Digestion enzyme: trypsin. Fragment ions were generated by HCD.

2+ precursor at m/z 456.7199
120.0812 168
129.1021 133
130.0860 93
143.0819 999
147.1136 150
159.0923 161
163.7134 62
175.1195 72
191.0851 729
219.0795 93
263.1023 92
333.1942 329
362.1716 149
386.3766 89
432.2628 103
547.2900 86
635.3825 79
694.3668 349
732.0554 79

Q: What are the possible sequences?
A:
* SMFDVWK (prob. 99%)

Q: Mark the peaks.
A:
| m/z | ion |
|---|---|
| 120.0812 | immonium F |
| 129.1021 | y1-H2O |
| 130.0860 | y1-NH3 |
| 147.1136 | y1 |
| 159.0923 | immonium W |
| 191.0851 | a2 |
| 219.0795 | b2 |
| 263.1023 | int. FD |
| 333.1942 | y2 |
| 362.1716 | int. FDV |
| 432.2628 | y3 |
| 547.2900 | y4 |